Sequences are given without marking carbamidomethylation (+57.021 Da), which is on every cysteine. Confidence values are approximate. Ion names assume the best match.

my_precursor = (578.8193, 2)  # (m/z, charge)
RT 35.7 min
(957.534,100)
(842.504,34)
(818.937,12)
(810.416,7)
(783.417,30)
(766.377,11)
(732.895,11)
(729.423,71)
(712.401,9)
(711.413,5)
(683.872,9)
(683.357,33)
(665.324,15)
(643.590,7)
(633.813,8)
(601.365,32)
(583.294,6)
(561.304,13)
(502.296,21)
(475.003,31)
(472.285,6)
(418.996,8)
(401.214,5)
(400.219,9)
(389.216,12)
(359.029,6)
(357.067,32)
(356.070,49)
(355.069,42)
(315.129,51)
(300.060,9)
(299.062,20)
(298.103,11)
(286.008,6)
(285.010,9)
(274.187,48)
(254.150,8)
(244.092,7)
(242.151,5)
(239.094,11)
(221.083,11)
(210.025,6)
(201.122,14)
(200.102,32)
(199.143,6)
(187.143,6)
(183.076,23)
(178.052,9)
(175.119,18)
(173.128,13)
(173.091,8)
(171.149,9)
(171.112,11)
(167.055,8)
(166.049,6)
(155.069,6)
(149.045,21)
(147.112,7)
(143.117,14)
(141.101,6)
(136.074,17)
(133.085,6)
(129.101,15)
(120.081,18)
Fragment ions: y1 = 175.119; b2-NH3 = 183.076; b2 = 200.102; internal-IQ = 242.151; internal-QD = 244.092; y2 = 274.187; b3-NH3 = 298.103; b3 = 315.129; y3 = 389.216; y4 = 502.296; y5 = 601.365; y6-H2O = 711.413; y6-NH3 = 712.401; y6 = 729.423; y7 = 842.504; y8 = 957.534
Best candidate: AQDIQVLDVR [firm, 99%]
PTMs: none; Formula: C49H85N15O17; Monoisotopic mass: 1155.6248 Da; Share of listed intensity explained: 43%; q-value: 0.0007; Measured neutral mass: 1155.624 Da; Order not shown by the fragments: A1-Q2

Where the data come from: Digestion: trypsin. Setup: LTQ Orbitrap Elite, HCD.